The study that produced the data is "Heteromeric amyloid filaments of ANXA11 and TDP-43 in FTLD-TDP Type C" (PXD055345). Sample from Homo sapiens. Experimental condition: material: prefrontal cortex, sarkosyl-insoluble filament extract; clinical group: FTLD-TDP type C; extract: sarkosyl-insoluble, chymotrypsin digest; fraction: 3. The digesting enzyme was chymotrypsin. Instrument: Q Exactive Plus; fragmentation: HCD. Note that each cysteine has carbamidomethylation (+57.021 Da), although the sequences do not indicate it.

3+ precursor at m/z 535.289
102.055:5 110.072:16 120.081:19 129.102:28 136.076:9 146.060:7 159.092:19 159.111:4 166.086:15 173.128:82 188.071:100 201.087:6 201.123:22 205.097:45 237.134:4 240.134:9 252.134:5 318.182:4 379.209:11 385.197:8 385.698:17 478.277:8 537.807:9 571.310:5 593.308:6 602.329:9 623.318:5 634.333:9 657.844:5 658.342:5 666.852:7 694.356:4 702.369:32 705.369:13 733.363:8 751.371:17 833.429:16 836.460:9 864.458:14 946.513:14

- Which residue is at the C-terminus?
  L/I, leucine or isoleucine.

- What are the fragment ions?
  E immonium = 102.06, a2 = 173.13, b2 = 201.12, y9²⁺ = 537.81, y10²⁺ = 602.33, y5 = 634.33, y11-H2O²⁺ = 657.84, b6 = 658.34, y11²⁺ = 666.85, y12²⁺ = 702.37, y6 = 705.37, y7 = 833.43, y8 = 946.51

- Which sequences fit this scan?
  SLAEEKLQASVRCL
Posterior probability: 0.99

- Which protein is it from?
  Fatty acid synthase (FASN, P49327), residues 1747 to 1760.